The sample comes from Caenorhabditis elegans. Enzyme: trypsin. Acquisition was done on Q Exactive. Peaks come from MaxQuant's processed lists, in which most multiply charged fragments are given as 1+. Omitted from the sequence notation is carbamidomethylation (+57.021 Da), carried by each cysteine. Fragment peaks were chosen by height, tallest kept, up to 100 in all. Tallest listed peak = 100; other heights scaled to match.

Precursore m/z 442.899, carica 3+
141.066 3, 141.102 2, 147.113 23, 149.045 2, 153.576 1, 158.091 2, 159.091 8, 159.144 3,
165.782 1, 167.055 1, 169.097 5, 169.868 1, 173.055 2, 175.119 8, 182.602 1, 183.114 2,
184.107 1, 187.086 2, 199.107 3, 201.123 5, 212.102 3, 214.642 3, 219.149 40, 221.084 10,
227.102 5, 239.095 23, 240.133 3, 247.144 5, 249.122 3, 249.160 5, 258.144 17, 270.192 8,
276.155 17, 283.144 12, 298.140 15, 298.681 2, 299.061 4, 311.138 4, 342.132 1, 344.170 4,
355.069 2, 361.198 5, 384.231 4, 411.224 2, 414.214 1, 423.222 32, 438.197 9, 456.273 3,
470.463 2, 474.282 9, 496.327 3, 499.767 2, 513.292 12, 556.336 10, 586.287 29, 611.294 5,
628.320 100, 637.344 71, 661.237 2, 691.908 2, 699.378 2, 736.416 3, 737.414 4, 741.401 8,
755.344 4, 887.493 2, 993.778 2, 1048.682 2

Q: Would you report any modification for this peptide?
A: Negative.

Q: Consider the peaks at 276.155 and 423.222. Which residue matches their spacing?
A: The gap is 147.067, which matches phenylalanine (F), residue mass 147.068.

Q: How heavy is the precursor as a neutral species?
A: Using (m/z − 1.00728) × 3, the mass is 1325.675 Da.

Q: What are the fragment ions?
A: y1 147.113, W immonium 159.091, int. GD 173.055, y2-H2O 258.144, b2 270.192, y2 276.155, int. YF-CO 283.144, int. YF 311.138, y3 423.222, b3 456.273, b4 513.292, y4 586.287, b5-NH3 611.294, b5 628.320, b6 741.401

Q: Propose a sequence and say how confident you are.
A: RLWGDIYFEK (high)